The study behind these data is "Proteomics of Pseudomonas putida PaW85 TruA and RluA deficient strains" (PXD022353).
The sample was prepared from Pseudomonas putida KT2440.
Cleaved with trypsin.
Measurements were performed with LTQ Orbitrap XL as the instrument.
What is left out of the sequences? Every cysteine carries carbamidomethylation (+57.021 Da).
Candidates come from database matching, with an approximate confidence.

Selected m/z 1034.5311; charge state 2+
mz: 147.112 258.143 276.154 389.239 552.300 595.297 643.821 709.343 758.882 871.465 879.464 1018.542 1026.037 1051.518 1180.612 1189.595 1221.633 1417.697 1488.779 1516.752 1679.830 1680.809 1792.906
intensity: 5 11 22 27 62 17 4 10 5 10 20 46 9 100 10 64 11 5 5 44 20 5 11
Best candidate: LTRTEAGAAFGNPMVYLEK
Probability correct: 99%
Molecular formula: C92H146N24O28S
Calculated mass: 2067.0459 Da
Bond coverage: 9 of 18
Source protein: Biotin carboxylase (accC, Q88QD6)
Residues: 187-205
Species: Pseudomonas putida
Measured neutral mass: 2067.048 Da
Residues the ladder does not order: L1-A9, G11-N12
Peak identities:
- 147.112: y1+
- 258.143: y2-H2O+
- 276.154: y2+
- 389.239: y3+
- 552.300: y4+
- 595.297: b12++
- 643.821: b13++
- 709.343: b14++
- 758.882: b15++
- 871.465: b9+
- 879.464: y7+
- 1018.542: b10+
- 1189.595: b12+
- 1417.697: b14+
- 1516.752: b15+
- 1679.830: b16+
- 1680.809: y16-NH3+
- 1792.906: b17+